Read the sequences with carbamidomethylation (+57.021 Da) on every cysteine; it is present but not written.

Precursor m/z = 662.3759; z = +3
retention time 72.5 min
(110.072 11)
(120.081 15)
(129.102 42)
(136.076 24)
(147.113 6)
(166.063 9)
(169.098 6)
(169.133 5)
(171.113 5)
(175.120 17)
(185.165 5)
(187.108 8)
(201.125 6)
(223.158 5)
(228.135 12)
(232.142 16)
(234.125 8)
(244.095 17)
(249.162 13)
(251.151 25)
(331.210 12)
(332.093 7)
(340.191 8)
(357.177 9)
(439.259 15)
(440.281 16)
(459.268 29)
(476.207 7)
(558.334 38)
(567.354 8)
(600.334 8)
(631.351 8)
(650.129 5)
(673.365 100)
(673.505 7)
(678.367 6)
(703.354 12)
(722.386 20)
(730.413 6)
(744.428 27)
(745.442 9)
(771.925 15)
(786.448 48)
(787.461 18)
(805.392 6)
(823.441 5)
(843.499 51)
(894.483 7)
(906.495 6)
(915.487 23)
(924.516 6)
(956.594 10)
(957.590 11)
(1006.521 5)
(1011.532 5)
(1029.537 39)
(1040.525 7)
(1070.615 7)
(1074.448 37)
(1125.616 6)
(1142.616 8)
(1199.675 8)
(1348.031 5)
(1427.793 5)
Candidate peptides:
1. LYKPEIVINELDVQVGR: 99%
Precursor mass error: +3.3 ppm
Matched intensity: 60%
Backbone bonds with an ion: 12 of 16
Precursor neutral mass: 1984.106 Da
Residues the ladder does not order: L1-E5
Assigned peaks: 175.120 = y1 +R, 232.142 = y2 +G, 331.210 = y3 +V, 459.268 = y4 +Q, 558.334 = y5 +V, 673.365 = y6 +D, 786.448 = y7 +L, 915.487 = y8 +E, 1029.537 = y9 +N, 1142.616 = y10 +I, 631.351 = b5, 744.428 = b6 +I, 843.499 = b7 +V, 956.594 = b8 +I, 1070.615 = b9 +N, 1199.675 = b10 +E, 600.334 = b10++, 1427.793 = b12 +LD, 1011.532 = y9-H2O, 249.162 = a2, 228.135 = IN internal, 244.095 = NE internal, 340.191 = PEI internal, 357.177 = INE internal, 439.259 = PEIV internal, 136.076 = imm. Y, 957.590 = b8 13C

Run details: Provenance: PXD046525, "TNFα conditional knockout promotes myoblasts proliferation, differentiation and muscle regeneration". The sample was sourced from Mus musculus. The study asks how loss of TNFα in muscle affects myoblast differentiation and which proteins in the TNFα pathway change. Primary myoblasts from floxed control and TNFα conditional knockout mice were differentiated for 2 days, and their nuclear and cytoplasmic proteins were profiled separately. Sample details: material: primary myoblasts; genotype: floxed control (Tnf flox); time: 2 days differentiation; extract: nuclear protein fraction. Peptides were generated by digestion with trypsin. The mass spectrometer used was Orbitrap Exploris 480, with HCD as the fragmentation method.